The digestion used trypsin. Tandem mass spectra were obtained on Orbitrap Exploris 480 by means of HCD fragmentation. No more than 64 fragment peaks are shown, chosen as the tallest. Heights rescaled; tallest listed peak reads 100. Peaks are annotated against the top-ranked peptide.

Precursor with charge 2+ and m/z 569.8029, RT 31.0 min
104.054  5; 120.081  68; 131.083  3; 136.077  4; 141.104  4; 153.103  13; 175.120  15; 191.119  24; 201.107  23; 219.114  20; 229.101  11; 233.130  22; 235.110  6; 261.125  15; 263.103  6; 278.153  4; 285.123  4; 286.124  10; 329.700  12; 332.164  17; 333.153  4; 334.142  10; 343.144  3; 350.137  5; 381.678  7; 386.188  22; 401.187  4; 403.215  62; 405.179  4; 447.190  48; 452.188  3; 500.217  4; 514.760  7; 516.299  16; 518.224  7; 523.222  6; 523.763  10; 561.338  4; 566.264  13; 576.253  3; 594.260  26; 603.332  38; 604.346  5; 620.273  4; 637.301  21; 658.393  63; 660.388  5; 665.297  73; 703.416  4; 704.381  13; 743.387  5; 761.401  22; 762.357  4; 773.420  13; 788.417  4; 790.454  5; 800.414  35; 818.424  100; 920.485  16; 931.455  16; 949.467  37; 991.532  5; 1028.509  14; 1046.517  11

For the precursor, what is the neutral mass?
M = (m/z − 1.00728) × 2 = 1137.591 Da.

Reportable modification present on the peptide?
None to report.

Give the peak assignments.
y1 +R: 175.120
y5: 561.338
y6 +P: 658.393
y6++: 329.700
y7 +D: 773.420
y8 +F: 920.485
y9 +A: 991.532
b2 +FA: 219.114
b2-H2O: 201.107
a2: 191.119
internal-AFD: 334.142
immonium F: 120.081

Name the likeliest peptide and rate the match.
FAFDPATLTR, probability 99%
Apparently also in the isolation window: SDFSVIGTWK [z=2] - b3 350.137, y5 604.346, y6 703.416, y7 790.454